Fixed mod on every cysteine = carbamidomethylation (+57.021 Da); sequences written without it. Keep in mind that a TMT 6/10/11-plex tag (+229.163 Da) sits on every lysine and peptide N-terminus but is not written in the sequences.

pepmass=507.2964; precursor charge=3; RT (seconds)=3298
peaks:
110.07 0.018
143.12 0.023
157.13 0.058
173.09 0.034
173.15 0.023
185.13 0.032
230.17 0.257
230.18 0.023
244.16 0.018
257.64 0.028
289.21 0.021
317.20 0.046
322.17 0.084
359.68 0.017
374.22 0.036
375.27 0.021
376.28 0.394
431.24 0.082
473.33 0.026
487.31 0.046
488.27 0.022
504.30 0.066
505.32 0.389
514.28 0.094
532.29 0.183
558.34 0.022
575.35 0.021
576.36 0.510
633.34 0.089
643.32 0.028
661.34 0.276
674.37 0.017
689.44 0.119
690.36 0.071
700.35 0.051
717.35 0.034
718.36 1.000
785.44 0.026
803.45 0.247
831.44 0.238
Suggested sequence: SGGTEGLLAEK (99%)
Mods: only the fixed ones; Formula: C60[13C]8H116N14[15N]2O22; Backbone bonds with an ion: 10 of 10; Protein match: Signal recognition particle subunit SRP68 (SRP68, Q9UHB9); Residues: 267-277; Protein's organism: Homo sapiens; Neutral mass: 1518.867 Da
Peak annotations:
mz,ion
157.13,internal-LA-CO
185.13,internal-LA
230.17,whole tag
244.16,y2-H2O 2+
289.21,a1
317.20,b1
374.22,b2
376.28,y1
431.24,b3
487.31,y2-H2O
504.30,a4
505.32,y2
514.28,b4-H2O
532.29,b4
558.34,y3-H2O
576.36,y3
633.34,a5
643.32,b5-H2O
661.34,b5
689.44,y4
690.36,a6
700.35,b6-H2O
718.36,b6
803.45,a7
831.44,b7

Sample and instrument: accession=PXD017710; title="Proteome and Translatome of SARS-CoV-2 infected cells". In terms of species, the sample is from Homo sapiens. Recorded for this sample: run type: fraction series; material: cells; fraction: 3. The protein sample was treated with trypsin for digestion. Fragmentation was carried out by HCD, with Q Exactive HF as the instrument.